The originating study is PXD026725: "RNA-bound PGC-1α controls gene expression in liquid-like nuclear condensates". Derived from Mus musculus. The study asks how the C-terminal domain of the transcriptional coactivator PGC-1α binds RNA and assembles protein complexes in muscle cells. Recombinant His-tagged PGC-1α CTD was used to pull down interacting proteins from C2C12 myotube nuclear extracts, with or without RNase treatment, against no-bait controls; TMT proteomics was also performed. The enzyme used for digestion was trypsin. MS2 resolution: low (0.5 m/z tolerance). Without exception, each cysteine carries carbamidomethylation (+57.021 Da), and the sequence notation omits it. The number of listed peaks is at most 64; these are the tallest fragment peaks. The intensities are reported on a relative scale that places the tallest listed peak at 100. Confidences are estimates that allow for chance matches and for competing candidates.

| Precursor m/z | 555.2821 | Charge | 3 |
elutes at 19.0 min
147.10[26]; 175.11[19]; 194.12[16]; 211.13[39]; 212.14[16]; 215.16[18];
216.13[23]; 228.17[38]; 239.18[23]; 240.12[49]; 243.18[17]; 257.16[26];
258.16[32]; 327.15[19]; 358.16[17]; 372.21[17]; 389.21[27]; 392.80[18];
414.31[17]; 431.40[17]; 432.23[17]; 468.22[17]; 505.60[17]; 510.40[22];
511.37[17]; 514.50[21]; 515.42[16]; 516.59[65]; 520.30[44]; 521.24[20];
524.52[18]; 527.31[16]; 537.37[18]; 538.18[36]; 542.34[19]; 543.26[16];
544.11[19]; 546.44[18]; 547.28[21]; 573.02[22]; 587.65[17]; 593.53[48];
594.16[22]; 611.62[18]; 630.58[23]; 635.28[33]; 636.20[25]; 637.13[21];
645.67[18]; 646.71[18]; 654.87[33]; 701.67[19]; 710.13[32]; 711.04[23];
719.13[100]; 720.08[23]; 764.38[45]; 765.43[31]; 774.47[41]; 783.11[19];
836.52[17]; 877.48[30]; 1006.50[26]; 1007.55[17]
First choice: VQKSSKELEDMNQK, probability 99%
Calculated monoisotopic mass: 1662.8247 Da; Bond coverage: 11 of 13; Species: Mus musculus; Neutral mass: 1662.824 Da
Peaks accounted for: 147.10 -> y1; 211.13 -> b2-NH3; 228.17 -> b2; 258.16 -> y2-NH3; 372.21 -> y3-NH3; 389.21 -> y3; 520.30 -> y4; 521.24 -> y4 iso1; 573.02 -> b10++; 611.62 -> y10++; 635.28 -> y5; 654.87 -> y11++; 719.13 -> y12++; 764.38 -> y6; 783.11 -> y13++; 877.48 -> y7; 1006.50 -> y8; 1007.55 -> y8 iso1